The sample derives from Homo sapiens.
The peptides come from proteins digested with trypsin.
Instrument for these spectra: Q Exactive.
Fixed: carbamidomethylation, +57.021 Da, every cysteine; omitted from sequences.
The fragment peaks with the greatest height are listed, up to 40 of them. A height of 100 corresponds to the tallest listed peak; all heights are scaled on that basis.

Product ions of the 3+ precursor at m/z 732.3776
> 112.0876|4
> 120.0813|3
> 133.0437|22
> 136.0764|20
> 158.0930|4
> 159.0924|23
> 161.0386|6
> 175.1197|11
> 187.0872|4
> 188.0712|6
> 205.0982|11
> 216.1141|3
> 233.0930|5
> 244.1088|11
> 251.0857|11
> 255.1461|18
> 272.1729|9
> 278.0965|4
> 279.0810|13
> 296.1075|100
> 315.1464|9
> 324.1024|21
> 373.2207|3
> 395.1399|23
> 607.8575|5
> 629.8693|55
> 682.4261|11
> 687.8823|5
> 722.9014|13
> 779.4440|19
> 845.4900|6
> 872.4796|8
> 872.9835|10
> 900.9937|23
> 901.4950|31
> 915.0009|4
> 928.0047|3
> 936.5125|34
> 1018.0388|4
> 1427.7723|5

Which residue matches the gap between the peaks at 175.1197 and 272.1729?
Measured gap 97.0532 versus residue mass 97.0528: a match to proline (P).

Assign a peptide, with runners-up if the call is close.
  CYAGWLADGSLRYPIVTPR 99%

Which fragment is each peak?
a2 296.1075, y11^2+ 629.8693, y17^2+ 936.5125, y16^2+ M+1 901.4950, Imm-W 159.0924, b3 395.1399, y16^2+ 900.9937, a1 133.0437, b2 324.1024, Imm-Y 136.0764, y14^2+ 779.4440, y2-NH3 255.1461, y13^2+ 722.9014, internal GW 244.1088, y1 175.1197, y6 682.4261, y15^2+ M+1 872.9835, y2 272.1729, internal AGW 315.1464, y15^2+ 872.4796, y7 845.4900, y13-NH3 1427.7723, Imm-R-NH3 112.0876, y1-NH3 158.0930, y18^2+ 1018.0388, y3 373.2207, internal GW-CO 216.1141, y17-NH3^2+ 928.0047

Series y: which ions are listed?
y1, y2, y3, y6, y7, y11, y13, y14, y15, y16, y17 and y18.

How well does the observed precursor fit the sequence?
By calculation the m/z is 732.3737, which means an error of +5.3 ppm.